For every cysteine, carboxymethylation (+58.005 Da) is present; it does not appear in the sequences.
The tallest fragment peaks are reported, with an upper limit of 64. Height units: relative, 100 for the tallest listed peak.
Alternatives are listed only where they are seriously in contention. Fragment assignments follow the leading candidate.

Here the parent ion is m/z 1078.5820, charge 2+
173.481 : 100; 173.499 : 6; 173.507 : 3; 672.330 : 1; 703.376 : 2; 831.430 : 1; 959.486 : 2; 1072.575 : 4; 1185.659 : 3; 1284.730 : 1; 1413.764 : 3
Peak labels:
y_10: 1072.575
y_11: 1185.659
y_13: 1413.764
y_7: 703.376
y_9: 959.486
y_12: 1284.730
y_8: 831.430
First choice: VESLSQVEVILQQSAADIAR (very likely)
Modified residues: none; Molecular formula: C92H158N26O33; Theoretical neutral mass: 2155.1485 Da; Mass error: +0.5 ppm; Share of listed intensity explained: 12%; Backbone bonds with an ion: 7 of 19; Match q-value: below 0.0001; Measured neutral mass: 2155.149 Da; Order not fixed by the main ion series: V1-V7, S14-R20

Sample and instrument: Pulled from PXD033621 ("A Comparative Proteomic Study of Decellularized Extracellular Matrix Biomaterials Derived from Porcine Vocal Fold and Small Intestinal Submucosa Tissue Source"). Biological source: Sus scrofa. Sample details: material: vocal fold; treatment: native (not decellularized). Protease used: trypsin. Spectra were acquired on Orbitrap Fusion.